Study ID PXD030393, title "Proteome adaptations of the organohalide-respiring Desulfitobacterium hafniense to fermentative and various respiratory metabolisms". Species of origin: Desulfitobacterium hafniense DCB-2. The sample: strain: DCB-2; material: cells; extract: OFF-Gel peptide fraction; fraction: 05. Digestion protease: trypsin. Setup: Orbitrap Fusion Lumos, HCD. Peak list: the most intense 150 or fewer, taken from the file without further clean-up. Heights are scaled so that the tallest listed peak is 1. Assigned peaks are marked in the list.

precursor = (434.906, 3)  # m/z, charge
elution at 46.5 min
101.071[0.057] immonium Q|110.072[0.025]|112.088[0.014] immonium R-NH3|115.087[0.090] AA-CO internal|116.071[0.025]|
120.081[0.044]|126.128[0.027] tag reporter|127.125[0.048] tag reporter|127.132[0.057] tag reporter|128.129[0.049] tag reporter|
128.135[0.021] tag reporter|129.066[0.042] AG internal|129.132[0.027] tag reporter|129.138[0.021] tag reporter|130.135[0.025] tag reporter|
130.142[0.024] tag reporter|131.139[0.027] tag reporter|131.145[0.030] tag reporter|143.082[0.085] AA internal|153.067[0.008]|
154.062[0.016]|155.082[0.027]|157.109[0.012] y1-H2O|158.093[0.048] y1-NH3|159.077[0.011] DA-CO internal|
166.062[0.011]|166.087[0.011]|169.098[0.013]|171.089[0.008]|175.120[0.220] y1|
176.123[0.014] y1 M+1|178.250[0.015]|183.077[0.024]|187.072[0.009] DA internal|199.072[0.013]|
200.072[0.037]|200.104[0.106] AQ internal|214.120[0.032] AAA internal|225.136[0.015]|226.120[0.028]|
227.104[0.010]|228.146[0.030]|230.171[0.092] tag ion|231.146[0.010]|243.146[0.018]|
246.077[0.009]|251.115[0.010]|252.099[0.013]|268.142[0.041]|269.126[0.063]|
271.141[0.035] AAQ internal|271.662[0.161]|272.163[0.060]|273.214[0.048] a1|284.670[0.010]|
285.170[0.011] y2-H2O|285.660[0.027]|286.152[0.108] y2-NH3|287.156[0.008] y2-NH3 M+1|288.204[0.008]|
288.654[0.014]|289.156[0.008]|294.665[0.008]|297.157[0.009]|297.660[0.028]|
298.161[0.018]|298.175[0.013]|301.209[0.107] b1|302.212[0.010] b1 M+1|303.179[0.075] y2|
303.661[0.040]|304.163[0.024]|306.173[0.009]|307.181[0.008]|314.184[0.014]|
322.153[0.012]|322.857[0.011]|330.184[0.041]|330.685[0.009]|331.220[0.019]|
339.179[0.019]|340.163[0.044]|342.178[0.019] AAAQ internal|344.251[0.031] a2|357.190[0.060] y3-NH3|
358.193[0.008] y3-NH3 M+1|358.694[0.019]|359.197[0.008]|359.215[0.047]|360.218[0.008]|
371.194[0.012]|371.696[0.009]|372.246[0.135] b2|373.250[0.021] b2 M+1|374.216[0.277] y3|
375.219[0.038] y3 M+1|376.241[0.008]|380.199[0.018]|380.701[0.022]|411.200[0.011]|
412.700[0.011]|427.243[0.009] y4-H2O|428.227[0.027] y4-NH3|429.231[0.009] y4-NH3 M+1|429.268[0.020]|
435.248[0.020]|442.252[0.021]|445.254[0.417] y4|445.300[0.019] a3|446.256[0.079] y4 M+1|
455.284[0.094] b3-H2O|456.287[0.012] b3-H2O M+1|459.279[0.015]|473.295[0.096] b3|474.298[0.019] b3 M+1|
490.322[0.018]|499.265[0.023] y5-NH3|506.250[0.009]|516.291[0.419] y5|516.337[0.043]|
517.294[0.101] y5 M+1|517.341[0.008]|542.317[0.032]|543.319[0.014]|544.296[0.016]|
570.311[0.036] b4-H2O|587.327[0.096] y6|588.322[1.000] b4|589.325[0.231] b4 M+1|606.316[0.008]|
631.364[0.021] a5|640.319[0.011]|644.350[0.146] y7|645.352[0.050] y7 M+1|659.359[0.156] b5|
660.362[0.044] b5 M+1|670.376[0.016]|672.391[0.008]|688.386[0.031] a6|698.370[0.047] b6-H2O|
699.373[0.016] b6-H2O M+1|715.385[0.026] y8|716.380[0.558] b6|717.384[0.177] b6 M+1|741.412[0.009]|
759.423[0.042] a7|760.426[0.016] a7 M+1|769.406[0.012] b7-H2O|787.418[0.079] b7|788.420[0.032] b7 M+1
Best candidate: [+229.1629]-AATDAGAAAAQR (very strong)
Mods: a TMT 6/10/11-plex tag on the N-terminus | Molecular formula: C50[13C]4H92N17[15N]O19 | Theoretical neutral mass: 1301.6891 Da | Explained intensity: 80% | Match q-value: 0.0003 | Precursor neutral mass: 1301.696 Da | Residues whose order the peaks leave open: none